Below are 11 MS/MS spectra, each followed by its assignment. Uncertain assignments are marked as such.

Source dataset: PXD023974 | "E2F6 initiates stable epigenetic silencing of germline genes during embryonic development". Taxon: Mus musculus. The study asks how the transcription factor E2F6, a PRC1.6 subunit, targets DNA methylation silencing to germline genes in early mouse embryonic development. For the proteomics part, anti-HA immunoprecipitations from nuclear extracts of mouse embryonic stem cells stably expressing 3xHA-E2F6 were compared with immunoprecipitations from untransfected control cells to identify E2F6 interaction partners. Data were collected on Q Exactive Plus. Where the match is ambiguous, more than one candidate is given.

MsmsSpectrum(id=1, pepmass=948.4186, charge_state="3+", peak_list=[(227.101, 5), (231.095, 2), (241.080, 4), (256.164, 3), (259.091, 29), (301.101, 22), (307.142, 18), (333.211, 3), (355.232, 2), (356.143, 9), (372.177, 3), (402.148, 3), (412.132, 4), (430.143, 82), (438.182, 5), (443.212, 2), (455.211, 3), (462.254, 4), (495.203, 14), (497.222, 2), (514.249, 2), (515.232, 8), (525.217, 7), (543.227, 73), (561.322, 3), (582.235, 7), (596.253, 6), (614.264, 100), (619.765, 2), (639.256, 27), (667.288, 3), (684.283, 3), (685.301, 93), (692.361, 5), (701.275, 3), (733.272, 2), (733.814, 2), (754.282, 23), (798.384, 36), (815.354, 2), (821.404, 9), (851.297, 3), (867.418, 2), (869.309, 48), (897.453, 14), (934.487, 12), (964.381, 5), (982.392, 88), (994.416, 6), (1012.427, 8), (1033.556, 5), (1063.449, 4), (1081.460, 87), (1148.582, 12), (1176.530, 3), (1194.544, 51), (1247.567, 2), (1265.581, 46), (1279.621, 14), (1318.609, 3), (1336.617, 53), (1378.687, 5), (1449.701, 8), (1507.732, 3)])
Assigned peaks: none made
Peptide: not identified

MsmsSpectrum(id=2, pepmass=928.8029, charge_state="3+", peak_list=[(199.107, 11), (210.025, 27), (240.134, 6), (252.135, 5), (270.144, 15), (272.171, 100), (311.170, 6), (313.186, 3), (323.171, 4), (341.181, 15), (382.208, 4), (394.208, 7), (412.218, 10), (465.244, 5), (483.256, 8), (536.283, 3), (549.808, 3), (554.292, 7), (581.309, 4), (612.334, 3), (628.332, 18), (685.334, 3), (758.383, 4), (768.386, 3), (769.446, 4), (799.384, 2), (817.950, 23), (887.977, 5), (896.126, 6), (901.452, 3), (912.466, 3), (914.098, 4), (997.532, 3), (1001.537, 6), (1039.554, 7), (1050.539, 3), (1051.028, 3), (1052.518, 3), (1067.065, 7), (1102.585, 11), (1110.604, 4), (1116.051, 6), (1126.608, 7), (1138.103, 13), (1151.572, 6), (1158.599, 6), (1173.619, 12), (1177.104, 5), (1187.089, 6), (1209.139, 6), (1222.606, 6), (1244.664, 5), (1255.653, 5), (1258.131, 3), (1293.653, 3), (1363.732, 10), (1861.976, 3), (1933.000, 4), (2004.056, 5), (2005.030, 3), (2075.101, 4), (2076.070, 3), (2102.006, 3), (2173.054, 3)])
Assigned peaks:
m/z 272.17: y2
m/z 817.95: y16 2+
m/z 270.14: b3
m/z 341.18: b4
m/z 1138.10: y23-H3PO4 2+
m/z 1173.62: y24-H3PO4 2+
m/z 1102.59: y22-H3PO4 2+
m/z 199.11: b2
m/z 412.22: b5
m/z 1363.73: y14-H2O
m/z 483.26: b6
m/z 1067.07: y21-H3PO4 2+
m/z 394.21: b5-H2O
m/z 1039.55: y10
m/z 554.29: b7
m/z 240.13: PAA internal
m/z 1187.09: y23 2+
m/z 1209.14: y25-H3PO4 2+
m/z 1222.61: y24 2+
m/z 1001.54: b22-H3PO4 2+
m/z 1151.57: y22 2+
m/z 1116.05: y21 2+
m/z 311.17: PAAA internal
m/z 1244.66: y26-H3PO4 2+
m/z 465.24: b6-H2O
m/z 252.14: b3-H2O
m/z 887.98: y18-H3PO4 2+
m/z 323.17: b4-H2O
m/z 1110.60: y11
m/z 382.21: PAAAA internal
m/z 313.19: a4
m/z 1258.13: y25 2+
m/z 536.28: b7-H2O
m/z 685.33: b8
m/z 901.45: y17 2+
m/z 1293.65: y26 2+
m/z 912.47: b10
m/z 1052.52: b12-H3PO4
m/z 799.38: b9
Peptide: TPAAAAAMNLAS[Phospho]PRTAVAPSAVNLADPR [0.98]
Intensity explained: 72%
Bonds covered: 14 of 27

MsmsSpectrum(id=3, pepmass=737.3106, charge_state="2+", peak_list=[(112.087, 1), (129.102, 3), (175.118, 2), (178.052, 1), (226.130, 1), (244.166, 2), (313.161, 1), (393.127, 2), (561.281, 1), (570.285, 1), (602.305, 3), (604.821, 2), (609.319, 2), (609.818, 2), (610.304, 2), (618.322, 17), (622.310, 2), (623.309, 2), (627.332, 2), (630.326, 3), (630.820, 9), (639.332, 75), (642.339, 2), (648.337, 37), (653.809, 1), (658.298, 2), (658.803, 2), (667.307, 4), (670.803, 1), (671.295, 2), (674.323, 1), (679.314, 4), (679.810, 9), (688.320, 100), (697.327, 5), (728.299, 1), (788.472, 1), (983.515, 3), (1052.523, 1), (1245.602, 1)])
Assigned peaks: none made
Peptide: no reliable match

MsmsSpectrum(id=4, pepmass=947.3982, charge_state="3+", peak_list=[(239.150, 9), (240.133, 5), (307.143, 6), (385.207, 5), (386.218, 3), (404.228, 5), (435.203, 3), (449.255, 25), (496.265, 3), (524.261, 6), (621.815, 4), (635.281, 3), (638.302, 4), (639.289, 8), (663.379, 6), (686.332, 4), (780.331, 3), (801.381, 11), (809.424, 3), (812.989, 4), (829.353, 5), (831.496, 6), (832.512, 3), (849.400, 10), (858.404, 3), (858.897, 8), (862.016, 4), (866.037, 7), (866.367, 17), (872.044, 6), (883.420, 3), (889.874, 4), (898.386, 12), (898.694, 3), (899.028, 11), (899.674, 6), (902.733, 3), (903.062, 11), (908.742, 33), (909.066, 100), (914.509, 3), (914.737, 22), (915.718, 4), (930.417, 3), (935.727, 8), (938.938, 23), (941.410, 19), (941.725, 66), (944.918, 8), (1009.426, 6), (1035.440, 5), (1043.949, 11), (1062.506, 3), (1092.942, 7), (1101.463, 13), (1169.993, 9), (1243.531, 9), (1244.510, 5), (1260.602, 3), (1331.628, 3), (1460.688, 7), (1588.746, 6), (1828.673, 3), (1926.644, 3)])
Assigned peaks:
m/z 941.73: prec-NH3 3+
m/z 449.26: y6 2+
m/z 914.74: prec-H3PO4 3+
m/z 1101.46: y18-H3PO4 2+
m/z 801.38: y12 2+
m/z 1043.95: y17-H3PO4 2+
m/z 1243.53: y20-H3PO4 2+
m/z 1169.99: y19-H3PO4 2+
m/z 239.15: b2-H2O
m/z 639.29: b5-NH3
m/z 858.90: y13 2+
m/z 944.92: y15 2+
m/z 1092.94: y17 2+
m/z 524.26: b4-NH3
m/z 1009.43: y16 2+
m/z 240.13: b2-NH3
m/z 404.23: b3
m/z 621.82: y9 2+
m/z 638.30: b5-H2O
m/z 862.02: y20 3+
m/z 686.33: y10 2+
m/z 812.99: y19 3+
m/z 1828.67: b15
m/z 1926.64: b16-NH3
m/z 386.22: b3-H2O
m/z 435.20: DYR internal
Peptide: QKFHDS[Phospho]EGDDTEETEDYRQFRK [0.99]
Intensity explained: 42%
Bonds covered: 11 of 21

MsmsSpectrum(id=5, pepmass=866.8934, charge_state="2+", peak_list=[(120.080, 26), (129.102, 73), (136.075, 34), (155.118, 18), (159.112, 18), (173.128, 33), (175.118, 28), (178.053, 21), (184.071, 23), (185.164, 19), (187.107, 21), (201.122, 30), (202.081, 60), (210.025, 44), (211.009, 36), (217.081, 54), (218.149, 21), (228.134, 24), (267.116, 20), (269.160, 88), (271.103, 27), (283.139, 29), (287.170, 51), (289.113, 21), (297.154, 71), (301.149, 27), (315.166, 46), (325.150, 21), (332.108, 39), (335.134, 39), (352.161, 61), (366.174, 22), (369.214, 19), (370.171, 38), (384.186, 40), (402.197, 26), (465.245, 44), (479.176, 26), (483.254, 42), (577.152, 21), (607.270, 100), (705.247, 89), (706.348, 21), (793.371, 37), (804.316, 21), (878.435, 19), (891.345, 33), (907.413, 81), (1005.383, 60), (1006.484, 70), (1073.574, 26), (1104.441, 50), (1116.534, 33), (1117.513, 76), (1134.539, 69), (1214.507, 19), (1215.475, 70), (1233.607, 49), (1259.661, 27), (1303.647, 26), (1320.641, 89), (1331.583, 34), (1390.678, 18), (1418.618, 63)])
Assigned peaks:
m/z 607.27: y5-H3PO4
m/z 705.25: y5
m/z 1320.64: y12-H3PO4
m/z 907.41: y8-H3PO4
m/z 297.15: b4-H2O
m/z 1006.48: y9-H3PO4
m/z 1215.48: y10-NH3
m/z 1134.54: y10-H3PO4
m/z 1418.62: y12
m/z 202.08: b3
m/z 1005.38: y8
m/z 217.08: y2-H3PO4
m/z 287.17: a4
m/z 1233.61: y11-H3PO4
m/z 315.17: b4
m/z 483.25: b6-H2O
m/z 384.19: b5-H2O
m/z 332.11: y3-H3PO4
m/z 793.37: b15 2+
m/z 1331.58: y11
m/z 173.13: SI-CO internal
m/z 891.35: y7
m/z 201.12: SI internal
m/z 283.14: VNS-H2O internal
m/z 301.15: VNS internal
m/z 402.20: b5
m/z 120.08: imm F
m/z 479.18: y4-H3PO4
m/z 228.13: VQ internal
m/z 184.07: b3-H2O
m/z 187.11: SV internal
m/z 804.32: y6
m/z 577.15: y4
m/z 1214.51: y10-H2O
m/z 159.11: SV-CO internal
Peptide: GGSISVQVNSVKFDS[Phospho]E [0.99]
Intensity explained: 62%
Bonds covered: 9 of 15

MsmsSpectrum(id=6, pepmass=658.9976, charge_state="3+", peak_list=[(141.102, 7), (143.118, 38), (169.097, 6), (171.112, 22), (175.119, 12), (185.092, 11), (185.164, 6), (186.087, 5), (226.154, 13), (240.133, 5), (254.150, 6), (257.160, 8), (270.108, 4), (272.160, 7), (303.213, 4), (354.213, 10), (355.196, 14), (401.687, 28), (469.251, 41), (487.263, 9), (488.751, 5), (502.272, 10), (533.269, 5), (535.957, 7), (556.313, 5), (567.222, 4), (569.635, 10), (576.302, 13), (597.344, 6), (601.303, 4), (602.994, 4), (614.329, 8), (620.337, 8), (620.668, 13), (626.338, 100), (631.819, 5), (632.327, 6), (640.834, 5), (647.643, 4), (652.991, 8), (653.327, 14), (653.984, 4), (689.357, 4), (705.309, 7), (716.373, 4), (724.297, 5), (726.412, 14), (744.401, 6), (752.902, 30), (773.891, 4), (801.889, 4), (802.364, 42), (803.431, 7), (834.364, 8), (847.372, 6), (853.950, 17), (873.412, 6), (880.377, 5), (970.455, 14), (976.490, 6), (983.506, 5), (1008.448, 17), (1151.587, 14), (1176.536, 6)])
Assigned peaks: none made
Peptide: unidentified

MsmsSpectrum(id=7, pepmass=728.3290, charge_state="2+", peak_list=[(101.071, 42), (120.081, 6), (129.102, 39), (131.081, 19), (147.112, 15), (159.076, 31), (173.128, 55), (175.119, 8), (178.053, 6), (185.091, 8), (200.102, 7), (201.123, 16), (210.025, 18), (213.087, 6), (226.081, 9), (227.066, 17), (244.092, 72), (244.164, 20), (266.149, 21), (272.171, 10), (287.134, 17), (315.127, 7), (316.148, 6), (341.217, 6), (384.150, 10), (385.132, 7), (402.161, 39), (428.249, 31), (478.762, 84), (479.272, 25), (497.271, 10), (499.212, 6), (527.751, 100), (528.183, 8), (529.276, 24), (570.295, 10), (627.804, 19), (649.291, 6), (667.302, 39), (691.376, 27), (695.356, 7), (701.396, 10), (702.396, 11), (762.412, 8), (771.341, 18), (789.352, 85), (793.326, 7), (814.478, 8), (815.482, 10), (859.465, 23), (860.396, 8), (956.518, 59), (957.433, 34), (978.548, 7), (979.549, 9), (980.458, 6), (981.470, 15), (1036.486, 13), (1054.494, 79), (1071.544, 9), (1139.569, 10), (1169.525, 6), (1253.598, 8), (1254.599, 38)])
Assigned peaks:
m/z 527.75: y10 2+
m/z 789.35: y7
m/z 478.76: y10-H3PO4 2+
m/z 1054.49: y10
m/z 244.09: QD internal
m/z 956.52: y10-H3PO4
m/z 101.07: imm Q
m/z 402.16: b4
m/z 129.10: y1-H2O
m/z 667.30: b7
m/z 957.43: y9
m/z 159.08: b2
m/z 428.25: y4
m/z 691.38: y7-H3PO4
m/z 479.27: y10-H3PO4 2+ isotope
m/z 859.47: y9-H3PO4
m/z 266.15: PPA internal
m/z 244.16: y2
m/z 131.08: a2
m/z 771.34: y7-H2O
m/z 287.13: b3
m/z 147.11: y1
m/z 1036.49: y10-H2O
m/z 384.15: b4-H2O
m/z 497.27: y5-H3PO4
m/z 1071.54: y11-H3PO4
m/z 860.40: y8
m/z 185.09: PS internal
m/z 762.41: y8-H3PO4
m/z 315.13: AQD internal
m/z 200.10: AQ internal
m/z 385.13: b4-NH3
m/z 499.21: b5
m/z 1169.53: y11
m/z 213.09: DP internal
m/z 649.29: y12 2+
Peptide: SAQDPPAPPS[Phospho]PSPK [0.95]
Intensity explained: 74%
Bonds covered: 9 of 13

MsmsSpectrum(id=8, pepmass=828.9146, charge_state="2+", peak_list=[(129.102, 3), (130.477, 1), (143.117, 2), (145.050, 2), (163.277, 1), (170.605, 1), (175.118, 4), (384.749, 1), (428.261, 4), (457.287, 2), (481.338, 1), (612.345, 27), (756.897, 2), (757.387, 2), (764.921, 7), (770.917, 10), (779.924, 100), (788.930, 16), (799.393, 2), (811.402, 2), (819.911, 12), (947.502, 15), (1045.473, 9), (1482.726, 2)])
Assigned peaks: none made
Peptide: unknown

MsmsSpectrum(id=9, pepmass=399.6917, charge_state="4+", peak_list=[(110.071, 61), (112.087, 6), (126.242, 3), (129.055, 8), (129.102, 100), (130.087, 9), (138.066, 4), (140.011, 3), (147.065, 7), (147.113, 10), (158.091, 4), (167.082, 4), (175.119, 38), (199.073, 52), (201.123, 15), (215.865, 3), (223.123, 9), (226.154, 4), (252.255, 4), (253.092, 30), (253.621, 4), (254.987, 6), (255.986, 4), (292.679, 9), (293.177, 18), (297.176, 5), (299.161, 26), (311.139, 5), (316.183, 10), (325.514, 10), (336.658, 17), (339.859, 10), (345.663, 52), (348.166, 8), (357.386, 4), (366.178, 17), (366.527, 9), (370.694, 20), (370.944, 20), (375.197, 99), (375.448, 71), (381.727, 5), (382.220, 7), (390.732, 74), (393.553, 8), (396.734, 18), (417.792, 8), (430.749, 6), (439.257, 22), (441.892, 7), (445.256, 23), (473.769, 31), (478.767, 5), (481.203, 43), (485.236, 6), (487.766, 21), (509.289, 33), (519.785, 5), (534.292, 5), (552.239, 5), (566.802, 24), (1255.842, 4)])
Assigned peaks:
m/z 375.20: prec-H3PO4 4+
m/z 390.73: y6 2+
m/z 375.45: prec-H3PO4 4+ isotope
m/z 110.07: imm H
m/z 481.20: b4
m/z 175.12: y1
m/z 509.29: y4-H2O
m/z 473.77: y8-H3PO4 2+
m/z 253.09: b2
m/z 566.80: y10-H3PO4 2+
m/z 439.26: y7 2+
m/z 293.18: y7 3+
m/z 366.18: b3
m/z 348.17: b3-H2O
m/z 382.22: y6-NH3 2+
m/z 112.09: imm R-NH3
m/z 430.75: y7-NH3 2+
m/z 552.24: b5
m/z 381.73: y6-H2O 2+
m/z 311.14: b6-H3PO4 2+
m/z 158.09: y1-NH3
Peptide: HDLDAS[Phospho]PPRKSHR [0.99]
Intensity explained: 52%
Bonds covered: 7 of 12

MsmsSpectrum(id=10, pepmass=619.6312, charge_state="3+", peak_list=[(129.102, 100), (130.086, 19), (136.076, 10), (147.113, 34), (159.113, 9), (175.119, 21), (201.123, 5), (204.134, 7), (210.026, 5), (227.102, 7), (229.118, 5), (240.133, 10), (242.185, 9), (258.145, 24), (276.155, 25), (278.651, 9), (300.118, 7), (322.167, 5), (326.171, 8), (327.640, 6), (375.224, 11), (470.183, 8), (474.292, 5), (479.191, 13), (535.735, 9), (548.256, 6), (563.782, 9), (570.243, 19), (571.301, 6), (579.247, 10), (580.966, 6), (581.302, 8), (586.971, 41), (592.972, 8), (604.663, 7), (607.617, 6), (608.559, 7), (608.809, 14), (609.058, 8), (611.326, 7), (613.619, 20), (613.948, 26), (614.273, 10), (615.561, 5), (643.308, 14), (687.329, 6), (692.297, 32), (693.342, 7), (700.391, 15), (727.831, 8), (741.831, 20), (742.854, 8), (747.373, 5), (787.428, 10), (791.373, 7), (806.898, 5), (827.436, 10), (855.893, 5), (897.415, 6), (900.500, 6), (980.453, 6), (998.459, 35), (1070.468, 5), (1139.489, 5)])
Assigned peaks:
m/z 129.10: y1-H2O
m/z 586.97: prec-H3PO4 3+
m/z 147.11: y1
m/z 692.30: b12 2+
m/z 613.95: prec-NH3 3+
m/z 276.16: y2
m/z 258.15: y2-H2O
m/z 741.83: b13 2+
m/z 613.62: prec-H2O 3+
m/z 570.24: b10-H2O 2+
m/z 130.09: y1-NH3
m/z 700.39: y6
m/z 479.19: b8 2+
m/z 375.22: y3
m/z 579.25: b10 2+
m/z 614.27: prec-NH3 3+ isotope
m/z 787.43: y7
m/z 278.65: b5-H3PO4 2+
m/z 535.74: b9 2+
m/z 470.18: b8-H2O 2+
m/z 326.17: PEV internal
m/z 227.10: PE internal
m/z 791.37: b14 2+
m/z 327.64: b5 2+
m/z 900.50: y8
m/z 322.17: b6-H3PO4 2+
m/z 855.89: b15 2+
m/z 1139.49: b10-H2O
m/z 201.12: LS internal
m/z 474.29: y4
m/z 229.12: EV internal
m/z 1070.47: b9
m/z 806.90: b15-H3PO4 2+
Peptide: SSRRS[Phospho]SSELSPEVVEK [0.40] or SS[Phospho]RRSSSELSPEVVEK [0.20] or SSRRSSS[Phospho]ELSPEVVEK [0.15] or SSRRSS[Phospho]SELSPEVVEK [0.10]

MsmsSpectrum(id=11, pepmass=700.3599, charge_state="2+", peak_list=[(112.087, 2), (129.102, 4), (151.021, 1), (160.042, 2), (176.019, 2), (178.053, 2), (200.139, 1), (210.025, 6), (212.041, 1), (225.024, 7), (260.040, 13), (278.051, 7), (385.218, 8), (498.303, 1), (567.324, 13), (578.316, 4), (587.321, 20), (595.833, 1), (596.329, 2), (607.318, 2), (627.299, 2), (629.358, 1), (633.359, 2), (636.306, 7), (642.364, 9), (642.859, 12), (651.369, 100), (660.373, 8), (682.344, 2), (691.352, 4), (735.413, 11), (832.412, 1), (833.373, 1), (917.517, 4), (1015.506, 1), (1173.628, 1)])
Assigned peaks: none made
Peptide: unknown